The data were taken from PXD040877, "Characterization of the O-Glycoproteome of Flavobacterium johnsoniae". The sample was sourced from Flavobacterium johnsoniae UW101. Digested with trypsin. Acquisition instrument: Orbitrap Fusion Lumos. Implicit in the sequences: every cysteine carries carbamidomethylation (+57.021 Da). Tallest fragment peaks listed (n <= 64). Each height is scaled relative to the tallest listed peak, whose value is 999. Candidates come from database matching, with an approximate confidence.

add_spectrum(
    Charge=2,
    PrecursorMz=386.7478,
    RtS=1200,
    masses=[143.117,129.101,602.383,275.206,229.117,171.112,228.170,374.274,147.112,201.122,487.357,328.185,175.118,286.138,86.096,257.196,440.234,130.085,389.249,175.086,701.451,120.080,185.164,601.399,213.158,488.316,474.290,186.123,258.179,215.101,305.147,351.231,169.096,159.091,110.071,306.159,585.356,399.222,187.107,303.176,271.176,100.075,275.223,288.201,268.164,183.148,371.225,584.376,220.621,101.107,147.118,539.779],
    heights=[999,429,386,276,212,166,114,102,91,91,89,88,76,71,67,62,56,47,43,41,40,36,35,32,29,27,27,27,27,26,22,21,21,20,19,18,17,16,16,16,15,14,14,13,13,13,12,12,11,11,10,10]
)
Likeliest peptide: AVDLVKK (99%)
Calculated monoisotopic mass: 771.4854 Da
Error: -5.7 ppm
Intensity explained: 86%
Protein: Candidate beta-glucosidase Glycoside hydrolase family 3 (Fjoh_3392, A5FEF5)
Taxon: Flavobacterium johnsoniae
Explained peaks:
147.112: y1
275.206: y2
374.274: y3
487.357: y4
602.383: y5
701.451: y6
351.231: y6^2+
171.112: b2
286.138: b3
399.222: b4
129.101: y1-H2O
130.085: y1-NH3
257.196: y2-H2O
258.179: y2-NH3
584.376: y5-H2O
585.356: y5-NH3
143.117: a2
371.225: a4
185.164: internal LV-CO
187.107: internal VD-CO
201.122: internal DL-CO
213.158: internal LV
215.101: internal VD
228.170: internal VK
229.117: internal DL
328.185: internal VDL
86.096: immonium L/I
101.107: immonium K